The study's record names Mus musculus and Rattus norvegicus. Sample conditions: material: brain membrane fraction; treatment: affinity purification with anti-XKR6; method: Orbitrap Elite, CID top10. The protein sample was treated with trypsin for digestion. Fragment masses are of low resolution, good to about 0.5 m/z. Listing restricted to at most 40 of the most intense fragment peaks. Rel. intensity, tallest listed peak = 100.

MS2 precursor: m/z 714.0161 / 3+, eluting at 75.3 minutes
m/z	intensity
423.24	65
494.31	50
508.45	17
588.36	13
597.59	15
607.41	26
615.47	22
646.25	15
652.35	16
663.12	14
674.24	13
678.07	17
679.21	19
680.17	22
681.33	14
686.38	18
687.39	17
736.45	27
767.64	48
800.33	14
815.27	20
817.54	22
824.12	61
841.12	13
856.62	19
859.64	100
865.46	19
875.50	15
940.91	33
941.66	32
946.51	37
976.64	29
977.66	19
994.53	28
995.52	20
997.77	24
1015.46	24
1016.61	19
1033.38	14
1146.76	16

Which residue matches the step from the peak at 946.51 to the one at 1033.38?
With a residue mass of 87.03, serine (S) matches the gap of 86.87.

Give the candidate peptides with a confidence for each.
ADLEM(+15.99)QIESLT(+27.99)EELAYLK - 90%

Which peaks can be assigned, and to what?
423.24	y3
494.31	y4
607.41	y5
736.45	y6
865.46	y7
994.53	y8
856.62	y14++
817.54	b7
946.51	b8
1033.38	b9
767.64	b13++
824.12	b14++
859.64	b15++
940.91	b16++
997.77	b17++
686.38	b6-H2O
800.33	b7-NH3
1015.46	b9-H2O
508.45	b9-H2O++
995.52	y8 13C
1016.61	b9-H2O 13C

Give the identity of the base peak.
The ion observed at m/z 859.64 is b15++. It represents the first 15 residues (ADLEMQIESLTEELA), charge 2+.

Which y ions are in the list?
y3, y4, y5, y6, y7, y8 and y14.

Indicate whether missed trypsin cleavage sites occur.
Missed sites: 0.